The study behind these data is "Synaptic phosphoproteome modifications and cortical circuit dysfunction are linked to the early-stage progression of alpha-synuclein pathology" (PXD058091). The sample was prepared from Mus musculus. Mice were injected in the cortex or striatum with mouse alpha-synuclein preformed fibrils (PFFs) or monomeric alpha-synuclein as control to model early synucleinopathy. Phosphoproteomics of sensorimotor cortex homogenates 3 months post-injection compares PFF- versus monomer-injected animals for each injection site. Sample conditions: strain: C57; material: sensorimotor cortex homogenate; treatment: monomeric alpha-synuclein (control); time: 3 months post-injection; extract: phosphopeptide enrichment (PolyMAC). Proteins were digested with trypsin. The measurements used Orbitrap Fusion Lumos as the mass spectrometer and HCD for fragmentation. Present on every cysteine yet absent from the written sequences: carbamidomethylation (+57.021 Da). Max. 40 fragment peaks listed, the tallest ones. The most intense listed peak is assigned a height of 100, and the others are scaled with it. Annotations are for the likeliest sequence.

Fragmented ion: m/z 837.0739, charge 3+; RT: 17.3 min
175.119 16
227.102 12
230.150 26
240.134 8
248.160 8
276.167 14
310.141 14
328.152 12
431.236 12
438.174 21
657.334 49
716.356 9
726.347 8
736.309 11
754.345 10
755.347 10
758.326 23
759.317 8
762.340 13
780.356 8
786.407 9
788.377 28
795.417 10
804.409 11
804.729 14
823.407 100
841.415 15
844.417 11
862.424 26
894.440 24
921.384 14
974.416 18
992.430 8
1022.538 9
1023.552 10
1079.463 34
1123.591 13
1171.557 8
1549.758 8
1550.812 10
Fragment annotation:
175.119: y1
431.236: y3
657.334: y5
921.384: y7
992.430: y8
230.150: b2
862.424: b9
726.347: y6-H3PO4
823.407: y7-H3PO4
894.440: y8-H3PO4
974.416: y8-H2O
1022.538: y9-H3PO4
1123.591: y10-H3PO4
716.356: b8-H2O
844.417: b9-H2O
1171.557: b12-H2O
786.407: b16-NH3++
804.409: precursor-H3PO4+++
227.102: int(PE)
310.141: int(PET-H2O)
328.152: int(PET)
Shortlist:
1. KTGTSGTTQPETVTKAPS(+79.97)PEQQR [90%]
PTMs: phosphorylation on S18 | Calculated monoisotopic mass: 2508.1857 Da | Precursor mass error: +5.6 ppm | Intensity explained: 61% | Cleavages seen: 7 of 22 | Source protein: Adenomatous polyposis coli protein 2 (Apc2, Q9Z1K7) | Residues: 1788-1810 | Observed mass: 2508.200 Da | Order not shown by the fragments: K1-T2, G3-Q9, P10-K15, P17-S18, P19-E20